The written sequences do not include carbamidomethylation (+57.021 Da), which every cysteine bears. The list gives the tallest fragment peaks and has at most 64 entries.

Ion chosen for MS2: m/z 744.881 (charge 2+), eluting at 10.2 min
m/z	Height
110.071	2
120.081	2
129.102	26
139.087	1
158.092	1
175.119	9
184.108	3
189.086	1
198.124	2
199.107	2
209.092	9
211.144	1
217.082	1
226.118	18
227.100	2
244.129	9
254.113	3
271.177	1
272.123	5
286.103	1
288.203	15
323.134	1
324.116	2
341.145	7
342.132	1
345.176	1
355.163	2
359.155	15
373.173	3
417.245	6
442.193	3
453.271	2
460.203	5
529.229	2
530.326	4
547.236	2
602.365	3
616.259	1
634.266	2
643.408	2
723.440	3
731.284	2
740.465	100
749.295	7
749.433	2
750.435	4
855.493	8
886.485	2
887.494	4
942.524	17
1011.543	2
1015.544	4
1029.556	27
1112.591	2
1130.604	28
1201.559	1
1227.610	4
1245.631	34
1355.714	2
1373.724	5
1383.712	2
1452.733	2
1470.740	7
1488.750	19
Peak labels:
| m/z | ion |
|---|---|
| 175.119 | y1 |
| 288.203 | y2 |
| 417.245 | y3 |
| 530.326 | y4 |
| 643.408 | y5 |
| 740.465 | y6 |
| 855.493 | y7 |
| 942.524 | y8 |
| 1029.556 | y9 |
| 1130.604 | y10 |
| 1245.631 | y11 |
| 1373.724 | y12 |
| 244.129 | b2 |
| 359.155 | b3 |
| 460.203 | b4 |
| 547.236 | b5 |
| 634.266 | b6 |
| 749.295 | b7 |
| 1201.559 | b11 |
| 158.092 | y1-NH3 |
| 271.177 | y2-NH3 |
| 723.440 | y6-NH3 |
| 1011.543 | y9-H2O |
| 1112.591 | y10-H2O |
| 1227.610 | y11-H2O |
| 1355.714 | y12-H2O |
| 226.118 | b2-H2O |
| 227.100 | b2-NH3 |
| 341.145 | b3-H2O |
| 342.132 | b3-NH3 |
| 442.193 | b4-H2O |
| 529.229 | b5-H2O |
| 616.259 | b6-H2O |
| 731.284 | b7-H2O |
| 1488.750 | p |
| 189.086 | int(TS) |
| 211.144 | int(PL) |
| 217.082 | int(DT) |
| 345.176 | int(KDT) |
| 453.271 | int(PLLE) |
Rank 1: DKDTSSDPLLELR 99%
Modified residues: none
Share of listed intensity explained: 80%
Stretches of unproven order: none

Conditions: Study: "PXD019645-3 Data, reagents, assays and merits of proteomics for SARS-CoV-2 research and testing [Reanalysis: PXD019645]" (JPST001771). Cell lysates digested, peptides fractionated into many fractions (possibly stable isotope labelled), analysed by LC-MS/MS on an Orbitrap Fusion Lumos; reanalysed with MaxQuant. Sample details: material: cells. enzyme=trypsin. Acquisition instrument: Orbitrap Fusion Lumos.